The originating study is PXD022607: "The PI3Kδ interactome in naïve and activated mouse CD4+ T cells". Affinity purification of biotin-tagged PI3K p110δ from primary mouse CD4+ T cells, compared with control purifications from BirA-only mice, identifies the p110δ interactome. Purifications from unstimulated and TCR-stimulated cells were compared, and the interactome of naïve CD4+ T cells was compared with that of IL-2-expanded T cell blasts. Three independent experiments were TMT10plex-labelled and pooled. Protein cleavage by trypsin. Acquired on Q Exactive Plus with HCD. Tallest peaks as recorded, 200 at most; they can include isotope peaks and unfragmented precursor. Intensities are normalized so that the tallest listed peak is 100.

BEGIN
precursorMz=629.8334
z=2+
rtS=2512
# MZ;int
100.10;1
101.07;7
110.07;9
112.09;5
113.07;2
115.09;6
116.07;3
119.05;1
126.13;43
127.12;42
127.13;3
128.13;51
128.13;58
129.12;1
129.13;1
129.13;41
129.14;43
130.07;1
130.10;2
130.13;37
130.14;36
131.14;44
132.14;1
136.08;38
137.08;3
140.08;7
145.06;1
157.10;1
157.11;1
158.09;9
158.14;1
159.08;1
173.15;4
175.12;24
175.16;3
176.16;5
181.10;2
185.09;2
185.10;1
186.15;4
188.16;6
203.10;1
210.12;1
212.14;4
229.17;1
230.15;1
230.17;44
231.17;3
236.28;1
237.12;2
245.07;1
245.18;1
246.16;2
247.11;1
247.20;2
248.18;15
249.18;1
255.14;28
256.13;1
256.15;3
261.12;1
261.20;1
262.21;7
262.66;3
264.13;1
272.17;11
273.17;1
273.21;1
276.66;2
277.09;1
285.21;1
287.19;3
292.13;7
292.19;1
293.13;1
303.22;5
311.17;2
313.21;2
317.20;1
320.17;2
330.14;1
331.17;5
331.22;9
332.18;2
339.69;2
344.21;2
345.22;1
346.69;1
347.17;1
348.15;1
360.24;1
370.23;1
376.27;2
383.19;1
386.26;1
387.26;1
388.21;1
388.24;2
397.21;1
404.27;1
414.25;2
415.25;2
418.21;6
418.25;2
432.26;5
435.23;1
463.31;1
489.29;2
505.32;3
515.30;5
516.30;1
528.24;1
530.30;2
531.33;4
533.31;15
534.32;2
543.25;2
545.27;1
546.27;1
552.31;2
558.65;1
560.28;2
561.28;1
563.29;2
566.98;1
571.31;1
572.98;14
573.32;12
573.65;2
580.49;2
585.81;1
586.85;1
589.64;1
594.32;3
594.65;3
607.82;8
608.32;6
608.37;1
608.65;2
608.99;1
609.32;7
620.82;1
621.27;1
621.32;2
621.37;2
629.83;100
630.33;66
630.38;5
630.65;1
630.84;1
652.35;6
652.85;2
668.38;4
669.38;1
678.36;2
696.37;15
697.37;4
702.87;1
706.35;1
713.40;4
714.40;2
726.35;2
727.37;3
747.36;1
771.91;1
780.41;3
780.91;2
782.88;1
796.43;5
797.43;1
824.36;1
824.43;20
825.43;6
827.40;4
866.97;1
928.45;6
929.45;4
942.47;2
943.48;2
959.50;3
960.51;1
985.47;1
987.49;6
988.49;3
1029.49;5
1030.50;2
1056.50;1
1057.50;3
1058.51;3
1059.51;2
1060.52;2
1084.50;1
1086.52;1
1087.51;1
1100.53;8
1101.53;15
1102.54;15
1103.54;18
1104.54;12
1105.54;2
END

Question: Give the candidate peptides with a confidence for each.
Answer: (tmt)-TTTYQYPR (prob. 99%)

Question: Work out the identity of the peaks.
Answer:
175.12	y_1
272.17	y_2
435.23	y_3
563.29	y_4
726.35	y_5
827.40	y_6
928.45	y_7
331.22	b_1
432.26	b_2
533.31	b_3
696.37	b_4
824.43	b_5
987.49	b_6
157.11	y_1-H2O
158.09	y_1-NH3
255.14	y_2-NH3
418.21	y_3-NH3
414.25	b_2-H2O
515.30	b_3-H2O
678.36	b_4-H2O
303.22	a_1
404.27	a_2
505.32	a_3
668.38	a_4
796.43	a_5
959.50	a_6
620.82	p-H2O++
621.32	p-NH3++
629.83	p++
101.07	immonium Q
112.09	immonium R-NH3
136.08	immonium Y
230.17	cleaved tag
126.13	reporter ion
127.12	reporter ion
127.13	reporter ion
128.13	reporter ion
128.13	reporter ion
129.12	reporter ion
129.13	reporter ion
129.13	reporter ion
129.14	reporter ion
130.13	reporter ion
130.14	reporter ion
131.14	reporter ion
132.14	reporter ion M+1
137.08	immonium Y M+1
231.17	cleaved tag M+1
256.15	y_2-NH3 M+1
273.17	y_2 M+1
516.30	b_3-H2O M+1
534.32	b_3 M+1
630.33	p++ M+1
630.84	p++ M+2
669.38	a_4 M+1
697.37	b_4 M+1
797.43	a_5 M+1
825.43	b_5 M+1
929.45	y_7 M+1
960.51	a_6 M+1
988.49	b_6 M+1

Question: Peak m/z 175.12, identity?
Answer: The peak at m/z 175.12 is y_1: the last residue (R), charge 1+.

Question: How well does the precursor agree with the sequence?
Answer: theoretical_mz=629.8351; error=-2.7 ppm.

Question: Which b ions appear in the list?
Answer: b1, b2, b3, b4, b5 and b6.